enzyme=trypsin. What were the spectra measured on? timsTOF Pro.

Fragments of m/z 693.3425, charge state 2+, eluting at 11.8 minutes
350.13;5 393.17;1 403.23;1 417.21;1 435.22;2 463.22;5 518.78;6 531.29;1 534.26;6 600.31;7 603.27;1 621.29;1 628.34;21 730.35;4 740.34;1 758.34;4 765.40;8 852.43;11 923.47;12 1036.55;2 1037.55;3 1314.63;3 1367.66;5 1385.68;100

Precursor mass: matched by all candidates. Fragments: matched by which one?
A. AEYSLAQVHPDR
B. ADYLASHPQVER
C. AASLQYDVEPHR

The answer is B, ADYLASHPQVER.

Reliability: almost certain
Peak labels: 350.13 (b3), 403.23 (y3), 435.22 (a4), 463.22 (b4), 518.78 (y9++), 531.29 (y4), 534.26 (b5), 600.31 (y10++), 603.27 (b6-H2O), 621.29 (b6), 628.34 (y5), 730.35 (a7), 740.34 (b7-H2O), 758.34 (b7), 765.40 (y6), 852.43 (y7), 923.47 (y8), 1036.55 (y9), 1314.63 (y11), 1385.68 (prec)